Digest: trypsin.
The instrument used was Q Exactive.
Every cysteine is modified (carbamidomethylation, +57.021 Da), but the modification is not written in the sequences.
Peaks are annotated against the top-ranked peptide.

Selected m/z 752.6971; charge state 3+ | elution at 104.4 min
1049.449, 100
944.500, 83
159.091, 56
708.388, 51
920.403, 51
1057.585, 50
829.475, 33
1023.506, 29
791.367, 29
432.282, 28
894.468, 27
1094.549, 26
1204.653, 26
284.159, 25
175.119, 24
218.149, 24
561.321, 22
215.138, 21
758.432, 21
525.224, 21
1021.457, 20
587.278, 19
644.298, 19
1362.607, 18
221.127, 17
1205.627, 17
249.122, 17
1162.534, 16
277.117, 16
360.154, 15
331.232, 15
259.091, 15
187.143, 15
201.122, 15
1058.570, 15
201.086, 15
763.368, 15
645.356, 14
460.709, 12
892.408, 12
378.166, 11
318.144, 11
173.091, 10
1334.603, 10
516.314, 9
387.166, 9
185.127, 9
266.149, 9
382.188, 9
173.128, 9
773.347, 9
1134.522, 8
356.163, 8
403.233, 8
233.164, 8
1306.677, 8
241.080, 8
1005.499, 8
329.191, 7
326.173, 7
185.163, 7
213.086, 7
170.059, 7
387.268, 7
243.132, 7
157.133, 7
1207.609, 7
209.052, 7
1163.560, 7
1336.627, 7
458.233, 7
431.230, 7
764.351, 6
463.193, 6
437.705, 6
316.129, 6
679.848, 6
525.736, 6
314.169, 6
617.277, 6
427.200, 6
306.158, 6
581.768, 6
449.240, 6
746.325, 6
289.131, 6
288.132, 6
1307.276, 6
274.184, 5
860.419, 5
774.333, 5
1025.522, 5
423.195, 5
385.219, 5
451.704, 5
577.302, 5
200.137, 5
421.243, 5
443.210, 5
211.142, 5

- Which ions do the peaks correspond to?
  y2 = 218.149, y3 = 331.232, y4 = 432.282, y5 = 561.321, y6 = 708.388, y7 = 894.468, y8 = 1023.506, y9 = 1094.549, b2 = 173.091, b3 = 329.191, b4 = 458.233, b5 = 587.278, b6 = 644.298, b7 = 791.367, b8 = 920.403, b8²⁺ = 460.709, b9 = 1049.449, b9²⁺ = 525.224, b10 = 1162.534, b10²⁺ = 581.768, b12 = 1362.607, y2-H2O = 200.137, y2-NH3 = 201.122, y8-H2O = 1005.499, b7-H2O = 773.347, b7-NH3 = 774.333, b8-H2O²⁺ = 451.704, a7 = 763.368, a8 = 892.408, a9 = 1021.457, int LA-CO = 157.133, int LA = 185.127, int TL-CO = 187.143, int AE = 201.086, int TL = 215.138, int EE-H2O = 241.080, int EL = 243.132, int FE-CO = 249.122, int EE = 259.091, int FE = 277.117, int EW-CO = 288.132, int ELA = 314.169, int EW = 316.129, int FET-H2O = 360.154, int FET = 378.166, int AEW = 387.166, int EELA = 443.210, int EWF = 463.193, W immonium = 159.091

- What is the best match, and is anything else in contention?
  TAREEGFEELAEWFETLAK
Estimated probability: 99%

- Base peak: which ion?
  What appears at m/z 1049.449 is b9, namely the first 9 residues (TAREEGFEE), charge 1+.